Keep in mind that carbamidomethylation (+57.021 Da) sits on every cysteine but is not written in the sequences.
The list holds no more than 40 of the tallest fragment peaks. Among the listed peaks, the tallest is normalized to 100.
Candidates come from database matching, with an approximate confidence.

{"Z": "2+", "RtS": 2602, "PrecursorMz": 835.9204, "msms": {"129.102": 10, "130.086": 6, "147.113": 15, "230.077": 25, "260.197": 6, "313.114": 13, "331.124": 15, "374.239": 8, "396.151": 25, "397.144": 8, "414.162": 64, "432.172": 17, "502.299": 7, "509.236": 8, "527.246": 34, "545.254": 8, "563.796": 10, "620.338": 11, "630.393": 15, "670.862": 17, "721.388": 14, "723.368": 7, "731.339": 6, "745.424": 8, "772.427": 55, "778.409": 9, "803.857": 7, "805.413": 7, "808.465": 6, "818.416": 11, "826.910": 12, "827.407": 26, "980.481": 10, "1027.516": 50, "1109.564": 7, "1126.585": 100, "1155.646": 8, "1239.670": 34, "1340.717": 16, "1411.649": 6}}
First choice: DNTTIVN[Ammonia-loss]GAGDKQNIK
P(correct): 70%
Observed mass: 1669.826 Da
Peak labels:
y1-H2O: 129.10
y1-NH3: 130.09
y1: 147.11
b2: 230.08
y2: 260.20
b3-H2O: 313.11
b3: 331.12
y3: 374.24
b4-H2O: 414.16
b4: 432.17
y4: 502.30
b5-H2O: 527.25
b5: 545.25
y11^2+: 563.80
y12^2+: 620.34
y5: 630.39
y13^2+: 670.86
y14^2+: 721.39
y6: 745.42
y15^2+: 778.41
precursor-H2O^2+: 826.91
precursor-NH3^2+: 827.41
y10: 1027.52
y11-NH3: 1109.56
y11: 1126.59
y12: 1239.67
y13: 1340.72
b14: 1411.65

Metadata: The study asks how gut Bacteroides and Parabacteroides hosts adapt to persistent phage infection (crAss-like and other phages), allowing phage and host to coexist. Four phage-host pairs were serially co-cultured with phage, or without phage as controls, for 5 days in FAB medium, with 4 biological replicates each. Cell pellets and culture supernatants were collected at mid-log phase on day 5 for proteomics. Digestion enzyme: trypsin. Spectra from Orbitrap Exploris 480, fragmentation method HCD.